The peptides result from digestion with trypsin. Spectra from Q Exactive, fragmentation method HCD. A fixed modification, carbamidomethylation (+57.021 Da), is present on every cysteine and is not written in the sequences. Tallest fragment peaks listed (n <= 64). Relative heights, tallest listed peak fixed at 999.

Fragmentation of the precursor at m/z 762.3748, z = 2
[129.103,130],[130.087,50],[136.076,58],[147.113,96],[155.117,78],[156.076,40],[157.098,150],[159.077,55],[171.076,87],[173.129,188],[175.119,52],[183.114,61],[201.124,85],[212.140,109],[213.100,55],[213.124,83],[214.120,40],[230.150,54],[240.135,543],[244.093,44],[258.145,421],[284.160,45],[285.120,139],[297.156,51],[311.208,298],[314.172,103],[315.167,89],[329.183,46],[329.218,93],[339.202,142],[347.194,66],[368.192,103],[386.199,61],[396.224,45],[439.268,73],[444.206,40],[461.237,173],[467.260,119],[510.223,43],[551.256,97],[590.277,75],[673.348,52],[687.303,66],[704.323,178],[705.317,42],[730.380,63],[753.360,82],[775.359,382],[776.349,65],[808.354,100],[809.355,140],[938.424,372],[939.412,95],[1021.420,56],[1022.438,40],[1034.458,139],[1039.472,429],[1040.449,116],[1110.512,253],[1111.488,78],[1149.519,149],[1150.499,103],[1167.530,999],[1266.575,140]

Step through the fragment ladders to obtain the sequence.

The 2+ precursor ion, m/z 762.3748, has neutral mass 1522.735 Da.

y series, C-terminal end first, starting from the mass of water plus a proton (19.018):
y1 147.113: +128.095 = K
y3 347.194: +200.081 = possibly A + E
y4 461.237: +114.043 = N
y5 590.277: +129.040 = E
y6 704.323: +114.046 = N
y7 775.359: +71.036 = A
y8 938.424: +163.065 = Y
y9 1039.472: +101.048 = T
y10 1110.512: +71.040 = A
y11 1167.530: +57.018 = G
From the final y ion to the whole peptide (MH+): 356.21 = an open gap

The b series is read from the N-terminus and starts from a proton (1.007):
b(n) 157.098: +156.091 = possibly R, or G + V
b(n) 258.145: +101.047 = T

b 258.145 plus y 1167.530 differs from the neutral mass plus two protons by 99.07 = V

These singly charged ions give only part of the sequence: <156.091>TVGATYANEN<200.081>K.

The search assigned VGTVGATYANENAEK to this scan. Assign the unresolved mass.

156.091 = VG (calculated 156.090)
200.081 = AE (calculated 200.080)
Whole peptide: calculated 1522.726 Da, measured 1522.735.

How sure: secure, 99%
Peak identities: 129.10 = a_2, 130.09 = y_1-NH3, 136.08 = imm. Y, 147.11 = y_1, 157.10 = b_2, 159.08 = GT internal, 173.13 = TV-CO internal, 183.11 = TV-H2O internal, 201.12 = TV internal, 230.15 = a_3, 240.14 = b_3-H2O, 244.09 = NE internal, 258.15 = b_3, 315.17 = GTVG internal, 329.18 = y_3-H2O, 339.20 = b_4-H2O, 347.19 = y_3, 396.22 = b_5-H2O, 444.21 = y_4-NH3, 461.24 = y_4, 467.26 = b_6-H2O, 590.28 = y_5, 687.30 = y_6-NH3, 704.32 = y_6, 753.36 = precursor-H2O²⁺, 775.36 = y_7, 938.42 = y_8, 1022.44 = y_9-NH3, 1039.47 = y_9, 1110.51 = y_10, 1149.52 = y_11-H2O, 1150.50 = y_11-NH3, 1167.53 = y_11